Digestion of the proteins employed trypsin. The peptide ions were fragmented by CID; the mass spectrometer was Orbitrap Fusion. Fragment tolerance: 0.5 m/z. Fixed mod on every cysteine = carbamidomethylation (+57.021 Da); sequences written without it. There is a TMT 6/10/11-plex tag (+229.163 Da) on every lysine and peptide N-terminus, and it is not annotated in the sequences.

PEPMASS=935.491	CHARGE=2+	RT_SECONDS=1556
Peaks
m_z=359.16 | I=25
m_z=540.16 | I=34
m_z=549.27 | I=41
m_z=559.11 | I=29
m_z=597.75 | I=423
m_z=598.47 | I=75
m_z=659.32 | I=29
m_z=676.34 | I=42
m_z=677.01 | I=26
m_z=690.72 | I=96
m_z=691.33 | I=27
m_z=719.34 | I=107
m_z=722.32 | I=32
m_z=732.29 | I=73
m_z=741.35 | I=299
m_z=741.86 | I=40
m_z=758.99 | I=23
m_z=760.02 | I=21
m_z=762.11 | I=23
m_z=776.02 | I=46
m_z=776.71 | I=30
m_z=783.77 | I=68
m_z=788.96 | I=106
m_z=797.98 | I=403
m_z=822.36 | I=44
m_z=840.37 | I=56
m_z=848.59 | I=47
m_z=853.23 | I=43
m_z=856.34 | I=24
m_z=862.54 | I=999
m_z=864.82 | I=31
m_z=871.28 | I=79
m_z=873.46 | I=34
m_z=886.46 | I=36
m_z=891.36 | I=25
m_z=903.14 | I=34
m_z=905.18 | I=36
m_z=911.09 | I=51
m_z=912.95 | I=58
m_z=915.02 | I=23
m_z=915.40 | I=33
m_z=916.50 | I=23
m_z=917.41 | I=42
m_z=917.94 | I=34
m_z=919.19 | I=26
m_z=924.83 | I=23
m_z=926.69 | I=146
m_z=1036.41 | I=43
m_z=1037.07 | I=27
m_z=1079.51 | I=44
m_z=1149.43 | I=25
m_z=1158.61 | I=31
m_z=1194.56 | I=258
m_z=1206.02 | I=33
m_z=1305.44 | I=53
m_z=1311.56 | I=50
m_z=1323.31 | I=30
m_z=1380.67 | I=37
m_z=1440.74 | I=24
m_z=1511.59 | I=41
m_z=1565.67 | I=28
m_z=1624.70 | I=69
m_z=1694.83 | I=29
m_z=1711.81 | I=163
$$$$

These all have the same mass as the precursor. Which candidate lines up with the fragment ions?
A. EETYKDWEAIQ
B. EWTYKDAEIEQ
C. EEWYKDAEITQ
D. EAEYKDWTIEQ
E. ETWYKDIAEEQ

Answer: D
Counting the matched b and y ions gives 3 for A, 6 for B, 9 for C, 16 for D and 4 for E.

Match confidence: 0.99
Fragment assignments: 359.16 -> b1; 559.11 -> b3; 597.75 -> b6²⁺; 659.32 -> y5-NH3; 676.34 -> y5; 690.72 -> b7²⁺; 722.32 -> b4; 741.35 -> b8²⁺; 788.96 -> b9-H2O²⁺; 797.98 -> b9²⁺; 862.54 -> b10²⁺; 926.69 -> parent-H2O²⁺; 1079.51 -> b5; 1194.56 -> b6; 1311.56 -> y8; 1380.67 -> b7; 1440.74 -> y9; 1511.59 -> y10